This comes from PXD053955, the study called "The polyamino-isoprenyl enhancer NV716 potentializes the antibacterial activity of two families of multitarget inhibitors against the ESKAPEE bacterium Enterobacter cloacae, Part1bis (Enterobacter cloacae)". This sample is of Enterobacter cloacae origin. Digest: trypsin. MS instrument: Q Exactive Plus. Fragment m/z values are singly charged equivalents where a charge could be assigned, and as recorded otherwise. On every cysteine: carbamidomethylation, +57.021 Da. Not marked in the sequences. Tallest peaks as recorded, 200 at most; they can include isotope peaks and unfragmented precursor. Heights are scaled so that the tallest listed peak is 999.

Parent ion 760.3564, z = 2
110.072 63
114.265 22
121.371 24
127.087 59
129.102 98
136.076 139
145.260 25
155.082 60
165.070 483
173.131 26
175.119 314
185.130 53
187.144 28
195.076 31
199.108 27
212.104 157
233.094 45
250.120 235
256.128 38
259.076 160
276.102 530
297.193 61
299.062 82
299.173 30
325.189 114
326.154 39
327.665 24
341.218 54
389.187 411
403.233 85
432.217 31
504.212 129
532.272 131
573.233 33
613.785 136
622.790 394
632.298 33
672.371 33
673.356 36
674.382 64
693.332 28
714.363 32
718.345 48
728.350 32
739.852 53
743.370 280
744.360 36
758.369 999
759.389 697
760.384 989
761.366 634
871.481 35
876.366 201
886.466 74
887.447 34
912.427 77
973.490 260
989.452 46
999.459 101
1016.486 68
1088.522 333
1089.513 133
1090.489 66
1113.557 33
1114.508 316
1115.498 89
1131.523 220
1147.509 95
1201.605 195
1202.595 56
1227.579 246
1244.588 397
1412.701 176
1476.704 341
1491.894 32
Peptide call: M[+15.9949]QIDSK[+43.0058]PEELDR
Confidence: high, 85%
Monoisotopic mass: 1518.6984 Da; Error: -0.1 ppm; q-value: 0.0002; Stretches of unproven order: M1-Q2, S5-K6, P7-E8, L10-D11
Fragment matches: 175.12: y1+; 212.10: b2-CH4SO+; 259.08: b2-NH3+; 276.10: b2+; 325.19: b3-CH4SO+; 389.19: b3+; 403.23: y3+; 504.21: b4+; 532.27: y4+; 573.23: b5-H2O+; 758.37: y6+; 912.43: y7-NH3+; 999.46: y8-NH3+; 1016.49: y8+; 1114.51: y9-NH3+; 1131.52: y9+; 1227.58: y10-NH3+